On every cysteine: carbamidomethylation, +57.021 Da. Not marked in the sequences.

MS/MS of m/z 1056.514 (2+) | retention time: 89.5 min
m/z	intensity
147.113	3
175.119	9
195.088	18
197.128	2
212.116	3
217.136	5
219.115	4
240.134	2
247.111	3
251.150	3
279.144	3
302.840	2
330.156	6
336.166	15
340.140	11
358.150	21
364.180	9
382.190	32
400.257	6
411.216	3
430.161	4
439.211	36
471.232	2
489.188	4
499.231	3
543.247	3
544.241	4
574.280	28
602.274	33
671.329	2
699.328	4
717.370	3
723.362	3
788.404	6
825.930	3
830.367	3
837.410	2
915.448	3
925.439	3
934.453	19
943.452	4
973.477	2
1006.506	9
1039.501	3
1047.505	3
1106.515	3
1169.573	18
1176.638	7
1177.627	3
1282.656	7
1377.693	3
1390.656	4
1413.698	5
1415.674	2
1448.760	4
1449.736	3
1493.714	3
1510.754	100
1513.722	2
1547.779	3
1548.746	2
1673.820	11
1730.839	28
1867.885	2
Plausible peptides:
- MIHGYPMIYAFALNWER: 99%
Modified residues: none
Monoisotopic mass: 2111.0121 Da
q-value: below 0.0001
Protein match: Sulfotransferase 1B1 (Sult1b1, Q9QWG7)
Location: 14-30
Neutral mass: 2111.013 Da
Stretches of unproven order: M1-I2, A10-F11, L13-E16
Interpreted peaks: {"1510.754": "y12", "439.211": "b4", "602.274": "b5", "382.190": "b3", "574.280": "a5", "1730.839": "y14", "358.150": "internal HGY", "934.453": "y15^2", "195.088": "internal HG", "1169.573": "y9", "1673.820": "y13", "175.119": "y1", "1006.506": "y8", "364.180": "b3-H2O", "1282.656": "y10", "788.404": "y6", "217.136": "a2", "1413.698": "y11", "943.452": "b8", "699.328": "b6", "411.216": "a4", "717.370": "y5", "830.367": "b7", "1493.714": "y12-NH3", "1106.515": "b9", "1047.505": "p-H2O^2", "925.439": "b8-H2O", "251.150": "internal IH", "1867.885": "y15", "471.232": "internal IHGY", "837.410": "y13^2", "671.329": "a6"}

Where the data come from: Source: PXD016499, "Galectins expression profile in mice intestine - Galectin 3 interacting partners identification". The sample was sourced from Mus musculus. The sample: strain: C57BL/6; material: jejunum enterocytes. The enzyme used for digestion was trypsin. Fragmentation mode: HCD.